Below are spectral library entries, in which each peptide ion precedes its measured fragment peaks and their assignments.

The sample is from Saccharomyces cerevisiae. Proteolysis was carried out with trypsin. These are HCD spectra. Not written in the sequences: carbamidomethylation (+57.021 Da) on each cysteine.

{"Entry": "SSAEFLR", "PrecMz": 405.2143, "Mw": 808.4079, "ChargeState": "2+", "peaks": {"72.081": 25, "84.045": [3, "imm(E-H2O)"], "84.081": 5, "86.097": [8, "imm(L/I)"], "101.072": 5, "102.056": [2, "imm(E)"], "103.055": 1, "110.072": 5, "117.103": 2, "120.082": [100, "imm(F)"], "120.085": 1, "121.079": 1, "129.067": 1, "129.103": 7, "130.087": 4, "136.077": 5, "143.119": 3, "147.077": [3, "a2"], "147.114": 8, "156.078": 7, "171.114": 2, "171.151": 6, "173.506": 2, "175.120": [5, "y1"], "183.114": 2, "191.120": 17, "200.141": 2, "201.125": 2, "207.115": 2, "210.126": 1, "211.110": 2, "219.115": 8, "219.151": 5, "226.121": 1, "228.136": 11, "229.120": 2, "244.131": 1, "249.100": 1, "262.142": 8, "267.111": 3, "282.645": 3, "285.122": 3, "299.174": 5, "328.189": 1, "338.186": 4, "343.164": 2, "361.212": 6, "362.215": 6, "435.275": [2, "y3"], "467.229": 2, "471.261": 1, "473.248": 4, "474.250": 4, "489.271": 1, "490.274": 4, "564.282": 6, "564.321": [2, "y4"], "588.340": 2, "589.343": 5, "590.346": 8, "612.305": 2, "635.357": [3, "y5"], "660.380": 4, "661.383": 8}}
Posterior probability: 95%

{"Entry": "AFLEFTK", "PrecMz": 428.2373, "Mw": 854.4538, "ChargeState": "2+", "peaks": {"74.060": [5, "imm(T)"], "84.045": [2, "imm(E-H2O)"], "84.081": [9, "imm(K-NH3)"], "86.097": [100, "imm(L/I)"], "101.072": 4, "120.082": [95, "imm(F)"], "129.103": [16, "y1-H2O"], "130.087": [7, "y1-NH3"], "141.103": 2, "143.119": 4, "147.114": [19, "y1"], "169.098": 2, "173.505": 2, "175.120": 2, "185.166": 63, "186.125": 3, "187.109": 2, "187.146": 43, "191.120": [65, "a2"], "201.125": 6, "204.136": 23, "213.162": 11, "215.141": [10, "internal LE-CO"], "219.115": [17, "b2"], "221.130": [3, "internal FT-CO"], "227.177": 2, "229.120": 20, "230.152": [5, "y2-H2O"], "233.167": [6, "internal FL-CO"], "243.136": [15, "internal LE"], "248.163": [21, "y2"], "249.126": [7, "internal FT"], "258.147": 5, "261.162": [3, "internal FL"], "267.152": 2, "276.158": 5, "277.121": [4, "internal EF"], "297.183": 2, "303.205": 26, "328.190": 12, "342.206": 29, "360.159": 2, "366.185": 3, "372.217": 2, "377.222": [3, "y3-H2O"], "390.206": [6, "internal FLE"], "395.232": [21, "y3"], "413.280": 3, "416.290": 9, "423.228": 7, "441.275": 9, "491.255": [2, "internal LEFT"], "506.265": [7, "y4-H2O"], "524.276": [15, "y4"], "529.375": 7, "570.297": 4, "575.335": 3, "619.350": [2, "y5-H2O"], "637.361": [35, "y5"], "641.335": 13, "644.403": 34, "646.372": 3, "743.472": 10, "784.430": [4, "y6"]}}
Posterior probability: 99%

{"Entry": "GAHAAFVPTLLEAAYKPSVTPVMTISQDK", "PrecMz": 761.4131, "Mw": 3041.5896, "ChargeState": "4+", "peaks": {"120.081": [10, "imm(F)"], "129.103": [16, "y1-H2O"], "136.076": [10, "imm(Y)"], "147.114": [12, "y1"], "169.135": 10, "171.078": 13, "173.503": 9, "188.104": 11, "189.088": 8, "197.130": 8, "198.089": 10, "216.099": 31, "258.110": 16, "260.199": 8, "299.137": 13, "311.174": [20, "internal ISQ-H2O"], "317.148": 9, "329.185": [26, "internal ISQ"], "357.180": 15, "408.202": [8, "b5"], "409.223": 11, "428.181": 9, "428.254": 8, "446.192": 50, "474.262": [11, "b10-H2O^2"], "477.235": [14, "y4"], "487.328": 11, "509.770": [18, "y9^2"], "517.266": 7, "527.250": 13, "545.261": 27, "555.272": [12, "b6"], "590.320": [8, "y5"], "604.332": [8, "b12^2"], "616.371": 13, "654.341": [36, "b7"], "658.370": 26, "691.368": [18, "y6"], "723.697": 7, "736.379": 11, "737.383": 12, "763.440": 27, "822.409": [28, "y7"], "849.465": 12, "850.467": 16, "852.443": [9, "b9"], "864.489": 80, "907.945": 10, "918.490": [7, "y17^2"], "921.478": [8, "y8"], "965.526": [12, "b10"], "977.573": 100, "979.512": 11, "983.008": [7, "y18^2"], "1018.531": [27, "y9"], "1036.516": 10, "1076.643": 40, "1092.551": 20, "1093.553": 46, "1191.621": 14, "1192.623": 47, "1205.685": 33, "1305.704": 10, "1402.734": [13, "y13"]}}
Posterior probability: 99%

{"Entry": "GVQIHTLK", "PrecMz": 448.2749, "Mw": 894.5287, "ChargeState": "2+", "peaks": {"84.045": [9, "imm(Q-NH3)"], "84.081": [12, "imm(K-NH3)"], "86.097": [19, "imm(L/I)"], "88.040": 2, "101.071": [21, "imm(Q)"], "102.056": 2, "110.072": [16, "imm(H)"], "120.081": 2, "129.103": [100, "a2"], "130.087": [9, "y1-NH3"], "136.077": 6, "147.114": [16, "y1"], "157.098": [15, "b2"], "157.135": 2, "173.130": 2, "173.503": 2, "173.512": 2, "175.120": 5, "187.146": [5, "internal TL-CO"], "197.130": [3, "internal TL-H2O"], "201.125": 2, "207.115": 2, "214.157": 2, "215.141": [4, "internal TL"], "239.116": [7, "internal HT"], "251.152": [5, "internal IH"], "260.199": [4, "y2"], "285.158": [11, "b3"], "288.205": 3, "326.687": 2, "334.190": [3, "internal IHT-H2O"], "352.201": [4, "internal IHT"], "352.711": 4, "361.201": 2, "361.224": [11, "y6-H2O^2"], "361.248": [10, "y3"], "361.717": [13, "y6-NH3^2"], "362.186": 5, "370.230": [2, "y6^2"], "379.212": [5, "internal QIH"], "380.196": 2, "419.764": [2, "y7^2"], "420.223": 3, "445.223": 2, "462.250": 2, "463.234": 6, "480.260": [3, "internal QIHT"], "480.297": [6, "y4-H2O"], "498.308": [15, "y4"], "507.308": 2, "514.302": 5, "515.305": 6, "558.308": 2, "575.334": 3, "583.288": 2, "593.344": 2, "593.384": [2, "y5-H2O"], "611.392": [13, "y5"], "654.327": 3, "703.430": 2, "704.416": 3, "721.440": [6, "y6-H2O"], "722.426": [11, "y6-NH3"], "739.451": [16, "y6"]}}
Posterior probability: 99%